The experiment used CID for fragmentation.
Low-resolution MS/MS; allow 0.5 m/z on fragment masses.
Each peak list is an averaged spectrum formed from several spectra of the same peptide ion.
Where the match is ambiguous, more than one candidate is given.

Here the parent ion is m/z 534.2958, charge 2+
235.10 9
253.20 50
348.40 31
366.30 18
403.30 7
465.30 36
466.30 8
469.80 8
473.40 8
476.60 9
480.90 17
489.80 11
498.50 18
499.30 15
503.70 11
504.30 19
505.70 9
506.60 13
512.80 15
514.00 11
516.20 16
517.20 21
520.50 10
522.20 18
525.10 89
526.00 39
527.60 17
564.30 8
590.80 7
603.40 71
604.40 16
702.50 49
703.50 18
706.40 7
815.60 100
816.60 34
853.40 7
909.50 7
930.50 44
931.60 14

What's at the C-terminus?
Arginine (R)

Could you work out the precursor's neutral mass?
With 1.00728 as the proton mass, (m/z − 1.00728) × 2 = 1066.577 Da.

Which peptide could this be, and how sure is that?
- HDLVVTVER (0.99)

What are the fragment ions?
235.10 [b2-H2O]; 253.20 [b2]; 366.30 [b3]; 403.30 [y3]; 465.30 [b4]; 466.30 [b4 M+1]; 504.30 [y4]; 525.10 [prec-H2O++]; 564.30 [b5]; 603.40 [y5]; 604.40 [y5 M+1]; 702.50 [y6]; 703.50 [y6 M+1]; 815.60 [y7]; 816.60 [y7 M+1]; 930.50 [y8]; 931.60 [y8 M+1]

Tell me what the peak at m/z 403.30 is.
m/z 403.30 represents y3, namely the last 3 residues (VER), charge 1+.

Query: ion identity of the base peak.
m/z 815.60 = y7; the last 7 residues (LVVTVER), charge 1+.